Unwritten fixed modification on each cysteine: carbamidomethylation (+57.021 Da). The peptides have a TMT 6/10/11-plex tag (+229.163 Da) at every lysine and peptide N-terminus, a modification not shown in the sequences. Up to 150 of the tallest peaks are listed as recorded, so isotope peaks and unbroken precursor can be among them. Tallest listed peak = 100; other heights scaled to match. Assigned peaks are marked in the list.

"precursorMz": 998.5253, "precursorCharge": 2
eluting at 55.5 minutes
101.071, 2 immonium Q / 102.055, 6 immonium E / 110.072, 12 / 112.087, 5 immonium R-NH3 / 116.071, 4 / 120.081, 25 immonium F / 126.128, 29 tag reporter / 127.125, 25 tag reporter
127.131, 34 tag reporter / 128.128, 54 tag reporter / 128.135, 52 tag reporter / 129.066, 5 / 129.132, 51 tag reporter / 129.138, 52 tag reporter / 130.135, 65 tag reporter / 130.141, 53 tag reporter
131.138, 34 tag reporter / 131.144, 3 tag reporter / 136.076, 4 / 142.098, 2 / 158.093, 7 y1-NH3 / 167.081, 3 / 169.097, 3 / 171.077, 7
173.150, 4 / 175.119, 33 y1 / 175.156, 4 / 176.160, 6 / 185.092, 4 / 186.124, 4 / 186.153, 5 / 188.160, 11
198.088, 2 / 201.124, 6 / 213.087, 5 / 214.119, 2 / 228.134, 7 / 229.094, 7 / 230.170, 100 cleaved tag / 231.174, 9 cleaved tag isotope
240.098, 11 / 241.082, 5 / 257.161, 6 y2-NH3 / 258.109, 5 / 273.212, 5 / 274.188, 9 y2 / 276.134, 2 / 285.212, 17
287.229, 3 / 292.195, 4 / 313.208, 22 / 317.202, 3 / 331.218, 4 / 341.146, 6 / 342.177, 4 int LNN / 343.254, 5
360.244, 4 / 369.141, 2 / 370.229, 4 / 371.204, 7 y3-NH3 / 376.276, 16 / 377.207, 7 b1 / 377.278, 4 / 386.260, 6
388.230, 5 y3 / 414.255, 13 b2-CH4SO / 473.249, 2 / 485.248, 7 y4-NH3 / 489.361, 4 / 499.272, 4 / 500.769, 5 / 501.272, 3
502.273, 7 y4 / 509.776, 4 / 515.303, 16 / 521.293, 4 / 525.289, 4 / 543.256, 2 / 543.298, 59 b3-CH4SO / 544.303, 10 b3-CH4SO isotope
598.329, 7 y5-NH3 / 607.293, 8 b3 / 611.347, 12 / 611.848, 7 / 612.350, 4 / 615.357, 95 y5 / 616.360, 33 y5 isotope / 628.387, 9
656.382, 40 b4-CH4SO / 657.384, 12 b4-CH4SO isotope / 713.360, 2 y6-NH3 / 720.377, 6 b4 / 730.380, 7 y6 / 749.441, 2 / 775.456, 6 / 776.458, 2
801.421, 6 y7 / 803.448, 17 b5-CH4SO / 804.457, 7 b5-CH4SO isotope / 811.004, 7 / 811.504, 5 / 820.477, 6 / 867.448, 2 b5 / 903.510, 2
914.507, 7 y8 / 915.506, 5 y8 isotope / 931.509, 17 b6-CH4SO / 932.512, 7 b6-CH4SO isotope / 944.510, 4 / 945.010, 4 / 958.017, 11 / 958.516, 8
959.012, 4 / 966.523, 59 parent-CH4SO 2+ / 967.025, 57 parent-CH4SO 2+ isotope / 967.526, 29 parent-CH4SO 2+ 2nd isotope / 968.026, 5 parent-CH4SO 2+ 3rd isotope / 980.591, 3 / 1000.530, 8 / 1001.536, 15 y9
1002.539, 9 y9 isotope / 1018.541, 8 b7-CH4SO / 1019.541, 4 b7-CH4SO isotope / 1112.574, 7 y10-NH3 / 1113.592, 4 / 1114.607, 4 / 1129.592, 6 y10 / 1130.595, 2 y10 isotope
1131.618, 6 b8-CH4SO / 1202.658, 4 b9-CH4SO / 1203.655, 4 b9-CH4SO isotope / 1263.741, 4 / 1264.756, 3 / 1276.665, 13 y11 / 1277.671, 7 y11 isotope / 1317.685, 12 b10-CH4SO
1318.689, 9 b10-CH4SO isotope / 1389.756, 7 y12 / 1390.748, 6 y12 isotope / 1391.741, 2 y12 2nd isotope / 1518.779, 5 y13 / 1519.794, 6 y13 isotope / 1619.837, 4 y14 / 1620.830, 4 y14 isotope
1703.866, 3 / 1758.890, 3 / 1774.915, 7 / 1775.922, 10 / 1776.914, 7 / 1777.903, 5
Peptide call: M(+15.99)TELFQSLADLNNVR - 99%
Calculated mass: 1995.0298 Da; Bonds covered: 14 of 14; Protein: Utrophin (Utrn, E9Q6R7); Protein positions: 2843-2857; Taxon: Mus musculus; Residues the ladder does not order: none

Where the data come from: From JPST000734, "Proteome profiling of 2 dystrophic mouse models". Derived from Mus musculus. Experimental condition: strain: C57BL/6 background; material: tibialis anterior muscle; health: mixed: healthy and Duchenne muscular dystrophy models; time: 80 weeks of age; multiplexed genotypes: wild type, mdx, mdx52 (3 mice each); fraction: IEF fraction 35. Digestion protease: trypsin. Instrument = Q Exactive; fragmentation = HCD.